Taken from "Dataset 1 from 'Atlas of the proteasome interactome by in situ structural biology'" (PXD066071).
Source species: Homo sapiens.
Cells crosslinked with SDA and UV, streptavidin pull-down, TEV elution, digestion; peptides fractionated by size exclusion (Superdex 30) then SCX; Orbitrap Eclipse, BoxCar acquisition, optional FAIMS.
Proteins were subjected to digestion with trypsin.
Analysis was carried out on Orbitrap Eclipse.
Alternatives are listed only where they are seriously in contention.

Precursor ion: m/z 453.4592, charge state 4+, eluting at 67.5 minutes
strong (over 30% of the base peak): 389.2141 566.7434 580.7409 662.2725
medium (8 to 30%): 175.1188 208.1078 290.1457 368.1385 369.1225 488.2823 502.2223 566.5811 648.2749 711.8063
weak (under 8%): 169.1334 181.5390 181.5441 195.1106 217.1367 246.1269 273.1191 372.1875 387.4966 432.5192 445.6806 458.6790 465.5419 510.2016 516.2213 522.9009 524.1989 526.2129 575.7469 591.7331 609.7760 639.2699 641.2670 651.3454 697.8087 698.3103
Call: LMFNSPGFVEYVVDR with a calcium ion in place of two protons (+37.947 Da); the site is not settled (0.40); or anything else (0.60)
Ions assigned:
175.1188: y(1)
195.1106: y(3)²⁺
217.1367: a(2)
273.1191: y(2)-NH3
290.1457: y(2)
372.1875: y(3)-NH3
389.2141: y(3)
488.2823: y(4)
609.7760: y(10)²⁺
651.3454: y(5)